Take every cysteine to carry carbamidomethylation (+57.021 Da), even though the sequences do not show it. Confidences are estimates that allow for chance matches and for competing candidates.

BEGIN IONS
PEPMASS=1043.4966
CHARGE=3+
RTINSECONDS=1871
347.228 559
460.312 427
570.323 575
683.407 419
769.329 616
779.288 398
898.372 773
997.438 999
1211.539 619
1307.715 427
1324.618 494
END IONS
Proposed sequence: VGKEGVITVEEGSGFEDALDVVEGM(ox)QFDR - probable
Theoretical neutral mass: 3127.4656 Da
Precursor error: +0.8 ppm
Intensity explained: 71%
Bonds covered: 7 of 28
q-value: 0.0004
Neutral mass: 3127.468 Da
Explained peaks: 570.32: b(6); 683.41: b(7); 769.33: y(6); 898.37: y(7); 997.44: y(8); 1211.54: y(10); 1324.62: y(11)

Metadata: Sample details: material: biological traces on historical clothing; extract: SDS-PAGE single band, trypsin digest. Protein cleavage by trypsin. Analysis was carried out on Orbitrap Astral.